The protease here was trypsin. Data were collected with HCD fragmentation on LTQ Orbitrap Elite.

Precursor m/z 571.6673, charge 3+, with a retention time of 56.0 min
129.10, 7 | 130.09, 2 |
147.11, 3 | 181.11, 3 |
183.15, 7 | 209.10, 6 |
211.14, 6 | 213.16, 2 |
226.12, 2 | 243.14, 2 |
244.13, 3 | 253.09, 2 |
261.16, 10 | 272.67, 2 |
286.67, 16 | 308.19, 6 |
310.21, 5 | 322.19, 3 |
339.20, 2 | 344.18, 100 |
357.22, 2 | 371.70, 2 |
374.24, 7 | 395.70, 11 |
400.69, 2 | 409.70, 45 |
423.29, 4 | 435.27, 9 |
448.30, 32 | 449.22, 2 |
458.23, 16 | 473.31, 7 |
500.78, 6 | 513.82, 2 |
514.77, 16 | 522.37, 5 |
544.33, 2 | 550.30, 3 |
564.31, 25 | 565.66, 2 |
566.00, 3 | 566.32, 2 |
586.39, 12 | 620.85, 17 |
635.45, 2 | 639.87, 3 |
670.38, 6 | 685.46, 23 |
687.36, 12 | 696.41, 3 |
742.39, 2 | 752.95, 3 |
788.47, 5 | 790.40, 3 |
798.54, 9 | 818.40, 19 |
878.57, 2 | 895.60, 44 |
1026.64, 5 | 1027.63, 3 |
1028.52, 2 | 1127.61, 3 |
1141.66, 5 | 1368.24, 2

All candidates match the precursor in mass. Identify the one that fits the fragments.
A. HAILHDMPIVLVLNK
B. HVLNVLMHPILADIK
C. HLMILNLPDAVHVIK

Option A. Count the b and y ions that match: 30 for A, 2 for B and 2 for C.

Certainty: 0.99
Annotation: y1-H2O at 129.10, y1-NH3 at 130.09, y1 at 147.11, a2 at 181.11, internal PI-CO at 183.15, b2 at 209.10, internal PI at 211.14, internal IV at 213.16, y2-H2O at 243.14, y2-NH3 at 244.13, internal HD at 253.09, y2 at 261.16, b5^2 at 286.67, internal PIV at 310.21, b3 at 322.19, b6^2 at 344.18, y3-NH3 at 357.22, y3 at 374.24, b7-H2O^2 at 400.69, b7^2 at 409.70, internal PIVL at 423.29, b4 at 435.27, y8^2 at 448.30, b8-H2O^2 at 449.22, b8^2 at 458.23, y4 at 473.31, y9^2 at 513.82, b9^2 at 514.77, internal PIVLV at 522.37, b10^2 at 564.31, prec-H2O^3 at 565.66, prec-H2O^3 M+1 at 566.00, y5 at 586.39, b11^2 at 620.85, internal PIVLVL at 635.45, y11^2 at 639.87, b12^2 at 670.38, y6 at 685.46, b6 at 687.36, y12^2 at 696.41, y13^2 at 752.95, y14^2 at 788.47, a7 at 790.40, y7 at 798.54, b7 at 818.40, y8-NH3 at 878.57, y8 at 895.60, y9 at 1026.64, b10 at 1127.61, y10 at 1141.66